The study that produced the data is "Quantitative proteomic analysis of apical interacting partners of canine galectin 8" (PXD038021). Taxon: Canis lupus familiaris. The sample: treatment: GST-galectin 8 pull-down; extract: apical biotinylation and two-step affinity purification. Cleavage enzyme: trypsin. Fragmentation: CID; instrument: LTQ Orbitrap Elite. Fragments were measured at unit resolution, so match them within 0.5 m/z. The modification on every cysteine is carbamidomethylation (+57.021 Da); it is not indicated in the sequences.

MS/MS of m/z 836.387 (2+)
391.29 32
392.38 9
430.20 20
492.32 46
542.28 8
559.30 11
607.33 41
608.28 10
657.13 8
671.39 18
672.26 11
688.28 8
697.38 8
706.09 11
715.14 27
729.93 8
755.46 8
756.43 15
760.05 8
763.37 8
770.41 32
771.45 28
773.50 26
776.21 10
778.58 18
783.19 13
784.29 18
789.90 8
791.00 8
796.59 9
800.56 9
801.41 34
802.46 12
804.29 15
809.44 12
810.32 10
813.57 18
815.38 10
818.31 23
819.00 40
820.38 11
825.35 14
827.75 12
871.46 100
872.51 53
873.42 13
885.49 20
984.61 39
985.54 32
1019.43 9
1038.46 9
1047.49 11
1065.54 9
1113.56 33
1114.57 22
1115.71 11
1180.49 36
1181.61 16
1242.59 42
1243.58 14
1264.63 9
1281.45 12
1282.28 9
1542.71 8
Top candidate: WGWEEITYDTPFK
Estimated confidence: 0.99
Runners-up: none found
Calculated monoisotopic mass: 1670.7617 Da | Matched intensity: 57% | Bond coverage: 9 of 12 | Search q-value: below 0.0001 | Order not fixed by the main ion series: W1-G2, P11-K13
Ion assignments: 871.46 -> y(7), 872.51 -> y(7)+i, 492.32 -> y(4), 1242.59 -> y(10), 607.33 -> y(5), 984.61 -> y(8), 1180.49 -> b(9), 801.41 -> b(6), 1113.56 -> y(9), 770.41 -> y(6), 391.29 -> y(3), 715.14 -> y(11)^2, 1114.57 -> y(9)+i, 430.20 -> b(3), 1181.61 -> b(9)+i, 1243.58 -> y(10)+i, 1281.45 -> b(10), 802.46 -> b(6)+i, 559.30 -> b(4), 1047.49 -> b(8)-18, 608.28 -> y(5)+i, 392.38 -> y(3)+i, 1065.54 -> b(8), 1282.28 -> b(10)+i, 542.28 -> b(4)-17, 688.28 -> b(5)